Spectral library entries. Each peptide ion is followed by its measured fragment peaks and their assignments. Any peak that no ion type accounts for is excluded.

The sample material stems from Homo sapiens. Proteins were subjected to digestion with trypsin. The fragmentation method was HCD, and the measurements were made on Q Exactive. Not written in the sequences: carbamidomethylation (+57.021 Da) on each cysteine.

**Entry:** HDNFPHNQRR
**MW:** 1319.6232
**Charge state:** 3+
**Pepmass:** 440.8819
# m/e,Int.,annotation
110.071,1.00,imm. H
112.087,0.02,imm. R-NH3
120.081,0.03,imm. F
127.050,0.02,b2++
157.108,0.02,y1-H2O
175.119,0.23,y1
230.077,0.08,internal-DN
235.119,0.02,internal-PH
253.092,0.13,b2
347.181,0.02,y5-NH3++
349.125,0.02,b3-H2O
367.137,0.03,b3
395.707,0.10,y6-NH3++
404.220,0.14,y6++
434.878,0.03,p-H2O+++
435.207,0.13,p-NH3+++
469.240,0.01,y7-NH3++
477.753,0.06,y7++
486.210,0.02,a4
514.204,0.07,b4
526.262,0.03,y8-NH3++
534.775,0.35,y8++
556.294,0.04,y4-NH3
583.775,0.08,y9-NH3++
592.289,0.59,y9++
611.258,0.02,b5
633.317,0.02,internal-PHNQR
790.409,0.08,y6-NH3
Assignment confidence: 99%

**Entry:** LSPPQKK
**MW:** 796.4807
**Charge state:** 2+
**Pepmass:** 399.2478
# m/e,Int.,annotation
101.071,0.01,imm. Q
129.102,0.44,y1-H2O
130.086,0.08,y1-NH3
147.113,0.15,y1
157.097,0.05,internal-SP-CO
167.081,0.01,internal-SP-H2O
173.128,0.42,a2
183.113,0.01,b2-H2O
185.092,0.04,internal-SP
195.112,0.01,internal-PP
201.123,0.25,b2
226.118,0.07,internal-PQ
250.663,0.03,y4++
257.197,0.03,y2-H2O
275.208,0.06,y2
299.189,0.86,y5++
323.171,0.03,internal-PPQ
333.699,0.01,y6-H2O++
342.705,0.11,y6++
354.214,0.06,internal-PQK
385.253,0.02,y3-H2O
386.237,0.03,y3-NH3
390.242,0.03,p-H2O++
403.266,0.03,y3
451.265,0.16,internal-PPQK
482.307,0.02,y4-H2O
500.318,0.44,y4
597.370,1.00,y5
666.392,0.01,y6-H2O
684.404,0.14,y6
Assignment confidence: 99%

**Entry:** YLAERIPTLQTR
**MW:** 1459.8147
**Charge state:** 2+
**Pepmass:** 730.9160
# m/e,Int.,annotation
101.071,0.11,imm. Q
112.087,0.04,imm. R-NH3
136.076,0.70,imm. Y
158.092,0.08,y1-NH3
173.092,0.03,internal-AE-CO
175.119,0.50,y1
201.087,0.03,internal-AE
249.160,1.00,a2
259.140,0.13,b2-H2O
276.166,0.04,y2
277.155,0.65,b2
348.191,0.10,b3
404.223,0.04,y3
492.800,0.32,y8++
517.313,0.02,y4
541.298,0.02,internal-PTLQT
592.839,0.07,y10++
616.308,0.08,b5-NH3
698.382,0.03,y6-NH3
715.409,0.71,y6
718.424,0.07,a6
721.913,0.14,p-H2O++
722.404,0.39,p-NH3++
746.421,0.15,b6
828.492,0.31,y7
944.514,0.11,b8
967.568,0.09,y8-NH3
1029.602,0.08,a9
1057.604,0.15,b9
1096.607,0.09,y9-NH3
1167.648,0.42,b10-H2O
1258.714,0.09,a11
1268.692,0.02,b11-H2O
1280.735,0.03,y11-NH3
1286.704,0.11,b11
Assignment confidence: 99%

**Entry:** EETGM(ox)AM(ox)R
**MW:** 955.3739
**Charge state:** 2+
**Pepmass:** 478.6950
# m/e,Int.,annotation
102.055,0.17,a1
175.119,0.18,y1
231.097,0.57,a2
241.081,0.28,b2-H2O
259.093,0.17,b2
317.652,0.21,y6-CH4SO++
322.155,0.15,y2
329.193,0.52,y3-CH4SO
349.651,0.21,y6++
393.190,0.73,y3
399.151,0.27,b4-H2O
476.228,0.21,y4-CH4SO
533.249,1.00,y5-CH4SO
540.227,0.29,y4
597.248,0.79,y5
634.297,0.87,y6-CH4SO
698.296,0.54,y6
Assignment confidence: 99%